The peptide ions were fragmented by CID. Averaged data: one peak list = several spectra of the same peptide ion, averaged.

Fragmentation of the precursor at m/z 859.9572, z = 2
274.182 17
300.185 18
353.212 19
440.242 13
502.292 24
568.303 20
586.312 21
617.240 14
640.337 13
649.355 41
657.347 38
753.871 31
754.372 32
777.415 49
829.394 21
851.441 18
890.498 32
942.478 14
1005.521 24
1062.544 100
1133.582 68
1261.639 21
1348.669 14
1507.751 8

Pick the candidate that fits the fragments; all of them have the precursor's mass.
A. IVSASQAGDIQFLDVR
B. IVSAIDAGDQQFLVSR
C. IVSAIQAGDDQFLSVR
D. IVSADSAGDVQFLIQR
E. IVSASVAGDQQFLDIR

Candidate A: IVSASQAGDIQFLDVR. Looking at matched b and y ions, we get 16 for A, 3 for B, 4 for C, 3 for D and 4 for E.

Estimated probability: 0.99
Marked peaks:
- y2, 274.182
- b3, 300.185
- b4-H2O, 353.212
- b5-H2O, 440.242
- y4, 502.292
- b6-H2O, 568.303
- b6, 586.312
- y5, 649.355
- b7, 657.347
- y14++, 753.871
- y14++ 13C, 754.372
- y6, 777.415
- b9, 829.394
- p-NH3++, 851.441
- y7, 890.498
- b10, 942.478
- y8, 1005.521
- y9, 1062.544
- y10, 1133.582
- y11, 1261.639
- y12, 1348.669